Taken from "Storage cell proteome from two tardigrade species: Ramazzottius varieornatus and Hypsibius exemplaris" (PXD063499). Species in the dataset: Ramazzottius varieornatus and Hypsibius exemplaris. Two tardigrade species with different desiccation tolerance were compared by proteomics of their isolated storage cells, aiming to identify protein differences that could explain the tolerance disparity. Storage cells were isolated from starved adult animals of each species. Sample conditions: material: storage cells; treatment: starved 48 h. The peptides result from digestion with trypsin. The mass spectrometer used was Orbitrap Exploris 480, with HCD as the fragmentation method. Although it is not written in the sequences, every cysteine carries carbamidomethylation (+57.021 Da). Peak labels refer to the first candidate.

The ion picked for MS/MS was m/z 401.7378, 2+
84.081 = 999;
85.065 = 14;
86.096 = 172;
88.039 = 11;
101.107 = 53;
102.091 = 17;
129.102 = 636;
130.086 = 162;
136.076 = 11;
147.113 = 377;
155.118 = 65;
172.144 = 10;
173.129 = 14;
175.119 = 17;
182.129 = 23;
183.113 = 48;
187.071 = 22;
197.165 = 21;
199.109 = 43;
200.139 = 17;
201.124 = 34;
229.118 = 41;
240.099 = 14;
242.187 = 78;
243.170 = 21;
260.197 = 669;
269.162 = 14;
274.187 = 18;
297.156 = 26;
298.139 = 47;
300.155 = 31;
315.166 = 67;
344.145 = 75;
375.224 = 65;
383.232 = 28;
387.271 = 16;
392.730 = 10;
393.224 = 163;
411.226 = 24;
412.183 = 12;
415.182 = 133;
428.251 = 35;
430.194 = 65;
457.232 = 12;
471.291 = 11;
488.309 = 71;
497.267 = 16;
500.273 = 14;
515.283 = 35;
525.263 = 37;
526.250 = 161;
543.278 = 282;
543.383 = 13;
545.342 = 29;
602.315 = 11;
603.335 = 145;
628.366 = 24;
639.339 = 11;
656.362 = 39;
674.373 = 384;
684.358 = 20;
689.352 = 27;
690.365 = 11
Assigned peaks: 147.113: y1; 260.197: y2; 375.224: y3; 488.309: y4; 603.335: y5; 674.373: y6; 200.139: b2; 315.166: b3; 428.251: b4; 543.278: b5; 656.362: b6; 129.102: y1-H2O; 130.086: y1-NH3; 242.187: y2-H2O; 243.170: y2-NH3; 182.129: b2-H2O; 183.113: b2-NH3; 297.156: b3-H2O; 298.139: b3-NH3; 411.226: b4-NH3; 525.263: b5-H2O; 526.250: b5-NH3; 639.339: b6-NH3; 101.107: a1; 172.144: a2; 515.283: a5; 628.366: a6; 392.730: precursor-H2O²⁺; 393.224: precursor-NH3²⁺; 187.071: internal-AD; 201.124: internal-DI-CO; 229.118: internal-DI; 300.155: internal-ADI; 344.145: internal-DID; 415.182: internal-ADID; 457.232: internal-DIDL; 84.081: immonium K-NH3; 86.096: immonium L/I; 88.039: immonium D
Match: KADIDLK, 99%
Mods: none | Monoisotopic mass: 801.4596 Da | Precursor mass error: +1.8 ppm | Backbone bonds with an ion: 6 of 6 | Neutral mass: 801.461 Da | Order not fixed by the main ion series: none